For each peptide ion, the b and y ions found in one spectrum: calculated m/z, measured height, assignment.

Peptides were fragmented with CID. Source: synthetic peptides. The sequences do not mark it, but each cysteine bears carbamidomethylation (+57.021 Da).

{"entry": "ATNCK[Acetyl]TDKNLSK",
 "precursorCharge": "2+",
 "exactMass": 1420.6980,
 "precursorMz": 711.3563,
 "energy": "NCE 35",
 "peaks": [[234.145, 28, "y2"], [287.135, 6, "b3"], [347.229, 12, "y3"], [352.701, 1, "y6++"], [359.663, 17, "b6++"], [417.177, 1, "b7++"], [447.166, 12, "b4"], [461.272, 14, "y4"], [481.224, 3, "b8++"], [488.277, 6, "y8++"], [538.245, 11, "b9++"], [568.292, 35, "y9++"], [589.367, 83, "y5"], [594.788, 6, "b10++"], [617.271, 19, "b5"], [625.314, 100, "y10++"], [638.304, 32, "b11++"], [675.838, 76, "y11++"], [704.394, 22, "y6"], [718.319, 4, "b6"], [805.441, 42, "y7"], [833.346, 52, "b7"], [961.441, 23, "b8"], [975.547, 22, "y8"], [1075.484, 27, "b9"], [1135.578, 18, "y9"], [1188.568, 71, "b10"], [1249.620, 1, "y10"], [1275.600, 34, "b11"], [1350.668, 1, "y11"]]}

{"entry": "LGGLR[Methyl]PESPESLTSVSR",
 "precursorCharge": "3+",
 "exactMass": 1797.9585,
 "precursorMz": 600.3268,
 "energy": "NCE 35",
 "peaks": [[228.134, 2, "b3"], [256.171, 1, "b5++"], [262.151, 7, "y2"], [275.153, 2, "y5++"], [304.698, 1, "b6++"], [331.695, 1, "y6++"], [341.218, 6, "b4"], [361.219, 19, "y3"], [369.219, 2, "b7++"], [375.211, 3, "y7++"], [412.735, 9, "b8++"], [439.733, 2, "y8++"], [448.251, 54, "y4"], [461.261, 9, "b9++"], [488.259, 61, "y9++"], [511.335, 17, "b5"], [525.783, 35, "b10++"], [531.775, 15, "y10++"], [549.299, 100, "y5"], [569.299, 29, "b11++"], [608.388, 4, "b6"], [625.841, 36, "b12++"], [644.823, 8, "y12++"], [662.383, 18, "y6"], [676.364, 48, "b13++"], [719.880, 8, "b14++"], [729.881, 8, "y13++"], [737.430, 10, "b7"], [749.415, 30, "y7"], [769.415, 11, "b15++"], [786.423, 4, "y14++"], [812.931, 6, "b16++"], [814.934, 32, "y15++"], [824.462, 34, "b8"], [843.444, 34, "y16++"], [878.458, 4, "y8"], [975.511, 3, "y9"], [1050.558, 7, "b10"], [1137.590, 2, "b11"], [1250.674, 2, "b12"]]}

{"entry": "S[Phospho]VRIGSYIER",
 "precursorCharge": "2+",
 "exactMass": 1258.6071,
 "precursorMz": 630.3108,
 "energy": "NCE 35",
 "peaks": [[423.175, 4, "b3"], [497.277, 25, "y8++"], [536.259, 6, "b4"], [546.812, 100, "y9++"], [667.341, 1, "y5"], [724.362, 9, "y6"], [837.446, 6, "y7"], [1085.503, 3, "b9"]]}

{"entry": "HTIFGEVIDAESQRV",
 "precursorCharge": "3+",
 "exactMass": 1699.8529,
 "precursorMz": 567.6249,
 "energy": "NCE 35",
 "peaks": [[274.187, 11, "y2"], [345.182, 5, "y6++"], [392.703, 22, "b7++"], [402.246, 24, "y3"], [402.696, 8, "y7++"], [449.245, 57, "b8++"], [459.238, 22, "y8++"], [489.278, 57, "y4"], [506.759, 38, "b9++"], [508.772, 30, "y9++"], [542.277, 70, "b10++"], [556.288, 35, "b5"], [606.798, 46, "b11++"], [618.321, 35, "y5"], [650.314, 16, "b12++"], [685.330, 22, "b6"], [689.358, 19, "y6"], [714.344, 19, "b13++"], [784.399, 59, "b7"], [792.394, 100, "b14++"], [804.385, 35, "y7"], [897.483, 14, "b8"], [917.469, 5, "y8"], [1012.510, 8, "b9"]]}

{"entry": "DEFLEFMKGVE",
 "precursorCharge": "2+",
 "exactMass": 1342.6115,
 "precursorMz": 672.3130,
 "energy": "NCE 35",
 "peaks": [[245.077, 10, "b2"], [247.129, 1, "y2"], [304.150, 3, "y3"], [392.145, 20, "b3"], [432.245, 20, "y4"], [505.229, 15, "b4"], [549.252, 7, "b9++"], [550.278, 11, "y9++"], [563.286, 20, "y5"], [598.786, 60, "b10++"], [614.800, 2, "y10++"], [634.272, 23, "b5"], [710.354, 34, "y6"], [781.340, 13, "b6"], [839.397, 40, "y7"], [912.381, 22, "b7"], [952.481, 19, "y8"], [1040.476, 12, "b8"], [1097.497, 24, "b9"], [1099.549, 10, "y9"], [1196.566, 100, "b10"]]}

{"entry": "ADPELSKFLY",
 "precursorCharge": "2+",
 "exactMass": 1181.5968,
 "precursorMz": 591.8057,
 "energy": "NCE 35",
 "peaks": [[182.081, 51, "y1"], [295.165, 25, "y2"], [413.167, 1, "b4"], [442.234, 4, "y3"], [444.727, 10, "b8++"], [498.774, 2, "y8++"], [501.269, 88, "b9++"], [526.251, 13, "b5"], [556.287, 4, "y9++"], [570.329, 22, "y4"], [613.283, 7, "b6"], [657.361, 31, "y5"], [741.378, 4, "b7"], [770.445, 4, "y6"], [888.446, 20, "b8"], [1001.530, 100, "b9"]]}

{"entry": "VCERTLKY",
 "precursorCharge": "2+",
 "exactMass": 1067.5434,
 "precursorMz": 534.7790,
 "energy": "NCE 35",
 "peaks": [[182.081, 22, "y1"], [260.106, 9, "b2"], [262.658, 1, "y4++"], [310.176, 26, "y2"], [380.195, 5, "b6++"], [389.149, 5, "b3"], [405.229, 3, "y6++"], [423.260, 4, "y3"], [444.242, 75, "b7++"], [485.245, 23, "y7++"], [524.308, 5, "y4"], [545.250, 14, "b4"], [646.298, 9, "b5"], [680.409, 9, "y5"], [759.382, 100, "b6"], [809.452, 15, "y6"], [887.477, 39, "b7"], [969.482, 3, "y7"]]}

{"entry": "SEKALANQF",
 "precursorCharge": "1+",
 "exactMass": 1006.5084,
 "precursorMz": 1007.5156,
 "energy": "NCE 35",
 "peaks": [[294.145, 3, "y2"], [345.177, 2, "b3"], [408.188, 10, "y3"], [416.214, 11, "b4"], [479.225, 3, "y4"], [529.298, 54, "b5"], [592.309, 21, "y5"], [600.335, 93, "b6"], [663.346, 14, "y6"], [714.378, 48, "b7"], [791.441, 71, "y7"], [842.437, 100, "b8"]]}